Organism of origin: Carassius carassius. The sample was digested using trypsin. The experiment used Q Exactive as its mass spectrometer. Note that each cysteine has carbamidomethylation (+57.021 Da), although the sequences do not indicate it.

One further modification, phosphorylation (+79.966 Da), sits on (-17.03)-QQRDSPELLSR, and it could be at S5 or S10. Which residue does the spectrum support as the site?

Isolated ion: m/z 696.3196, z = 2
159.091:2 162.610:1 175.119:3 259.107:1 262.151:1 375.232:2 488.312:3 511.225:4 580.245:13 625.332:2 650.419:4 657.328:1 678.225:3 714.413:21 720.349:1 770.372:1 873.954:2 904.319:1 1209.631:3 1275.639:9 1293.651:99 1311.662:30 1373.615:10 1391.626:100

Result: site S5, (-17.03)-QQRDS(+79.97)PELLSR. Compatible with y3 at 375.232, b5 at 678.225 and y6 at 714.413: S5. Not compatible: S10.

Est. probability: 99%
Interpreted peaks: 175.12 (y1), 262.15 (y2), 375.23 (y3), 714.41 (y6), 511.23 (b4), 678.23 (b5), 904.32 (b7), 580.25 (b5-H3PO4), 1391.63 (p)